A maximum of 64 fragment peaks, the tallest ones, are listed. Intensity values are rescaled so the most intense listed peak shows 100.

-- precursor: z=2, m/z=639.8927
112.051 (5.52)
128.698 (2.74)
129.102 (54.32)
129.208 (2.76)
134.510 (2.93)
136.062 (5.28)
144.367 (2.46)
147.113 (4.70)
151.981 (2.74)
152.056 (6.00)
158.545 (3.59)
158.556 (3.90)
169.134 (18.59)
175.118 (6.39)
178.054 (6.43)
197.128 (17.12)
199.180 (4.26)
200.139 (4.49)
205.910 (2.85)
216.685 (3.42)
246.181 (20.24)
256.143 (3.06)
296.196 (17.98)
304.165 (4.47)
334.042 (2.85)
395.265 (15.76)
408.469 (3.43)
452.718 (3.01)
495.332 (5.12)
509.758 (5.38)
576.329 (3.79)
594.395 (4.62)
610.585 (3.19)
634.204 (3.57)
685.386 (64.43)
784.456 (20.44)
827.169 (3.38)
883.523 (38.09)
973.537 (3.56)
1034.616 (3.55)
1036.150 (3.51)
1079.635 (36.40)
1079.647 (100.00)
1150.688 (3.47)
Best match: KAPVVVPAGVDVK - 99%
Modifications: none
Elemental formula: C59H103N15O16
Calculated monoisotopic mass: 1277.7707 Da
Backbone bonds with an ion: 7 of 12
Protein's organism: Escherichia coli
Precursor neutral mass: 1277.771 Da
Interpreted peaks:
129.10,y1-18
147.11,y1
169.13,int PV-28
197.13,int PV
200.14,b2
246.18,y2
296.20,int PVV
395.27,int PVVV
495.33,b5
594.40,b6
685.39,y7
784.46,y8
883.52,y9
1079.65,y11
1150.69,y12

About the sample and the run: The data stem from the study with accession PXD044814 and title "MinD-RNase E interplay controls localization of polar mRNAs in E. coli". The sample analysed here came from Escherichia coli. Sample details: strain: chi1488 (minicell-producing); material: minicells (cell poles); extract: anti-GFP pull-down of MS2-GFP-bound RNA, on-bead tryptic digest. The proteins underwent trypsin digestion. Instrument of acquisition: Q Exactive Plus. Multiply charged fragments may be listed at their singly charged m/z, since the data were charge-deconvoluted.